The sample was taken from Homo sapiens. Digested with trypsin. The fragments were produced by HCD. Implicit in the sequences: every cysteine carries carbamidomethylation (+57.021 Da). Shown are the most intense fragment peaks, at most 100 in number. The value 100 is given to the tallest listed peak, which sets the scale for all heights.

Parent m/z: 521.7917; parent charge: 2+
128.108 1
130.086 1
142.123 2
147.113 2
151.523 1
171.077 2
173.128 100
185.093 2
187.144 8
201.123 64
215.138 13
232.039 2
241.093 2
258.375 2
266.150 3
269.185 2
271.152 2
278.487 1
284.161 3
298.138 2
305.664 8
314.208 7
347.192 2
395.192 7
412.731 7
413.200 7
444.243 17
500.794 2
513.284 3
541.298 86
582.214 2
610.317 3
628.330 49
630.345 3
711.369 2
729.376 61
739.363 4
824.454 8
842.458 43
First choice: SLLTSPPAEK, 0.99
PTMs: none
Formula: C46H79N11O16
Intensity explained: 93%
Cleavages seen: 7 of 9
Protein: Golgi-associated RAB2 interactor protein 2 (GARIN2, Q8N9W8)
Taxon: Homo sapiens
Measured neutral mass: 1041.569 Da
Residues whose order the peaks leave open: S1-L2, A8-E9
Peak identities:
* 173.13 = a2
* 541.30 = y5
* 201.12 = b2
* 729.38 = y7
* 628.33 = y6
* 842.46 = y8
* 444.24 = y4
* 215.14 = LT internal
* 187.14 = LT-CO internal
* 305.66 = y6-H2O(2+)
* 824.45 = y8-H2O
* 395.19 = PPAE internal
* 314.21 = b3
* 412.73 = y8-H2O(2+)
* 610.32 = y6-H2O
* 266.15 = PPA internal
* 513.28 = precursor-NH3(2+)
* 298.14 = PAE internal
* 711.37 = y7-H2O
* 147.11 = y1
* 185.09 = SP internal
* 347.19 = y3
* 271.15 = y5(2+)
* 130.09 = y1-NH3